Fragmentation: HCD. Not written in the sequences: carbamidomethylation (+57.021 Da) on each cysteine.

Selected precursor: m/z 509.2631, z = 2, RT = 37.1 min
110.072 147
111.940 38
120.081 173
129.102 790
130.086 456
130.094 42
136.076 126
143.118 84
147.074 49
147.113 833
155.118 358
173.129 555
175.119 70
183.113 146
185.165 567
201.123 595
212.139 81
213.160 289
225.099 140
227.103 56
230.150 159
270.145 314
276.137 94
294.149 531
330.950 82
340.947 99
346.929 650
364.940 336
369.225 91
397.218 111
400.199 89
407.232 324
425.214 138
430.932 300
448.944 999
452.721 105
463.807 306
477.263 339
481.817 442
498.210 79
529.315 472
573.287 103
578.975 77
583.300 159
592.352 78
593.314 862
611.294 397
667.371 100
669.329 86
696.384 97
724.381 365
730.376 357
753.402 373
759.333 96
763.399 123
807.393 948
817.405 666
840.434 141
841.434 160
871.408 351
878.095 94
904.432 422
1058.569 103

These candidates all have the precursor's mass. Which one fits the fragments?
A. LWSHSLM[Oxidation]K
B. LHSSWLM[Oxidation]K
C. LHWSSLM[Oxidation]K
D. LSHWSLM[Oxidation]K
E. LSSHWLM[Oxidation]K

The answer is E. Totals of matched b and y ions: 8 for A, 10 for B, 8 for C, 10 for D and 13 for E.

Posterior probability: 99%
Peak annotations: imm. H (110.072), y1-18 (129.102), y1-17 (130.086), y1 (147.113), a2 (173.129), b2-18 (183.113), b2 (201.123), internal SH (225.099), y2-64 (230.150), b3-18 (270.145), y2-18 (276.137), y2 (294.149), a4 (397.218), y6-18^2+ (400.199), y3 (407.232), b4 (425.214), y7^2+ (452.721), precursor-64^2+ (477.263), internal SSHW (498.210), y4-64 (529.315), a5 (583.300), y4 (593.314), b5 (611.294), a6 (696.384), b6 (724.381), y5 (730.376), y6-64 (753.402), y6 (817.405), y7-64 (840.434), b7 (871.408), y7 (904.432)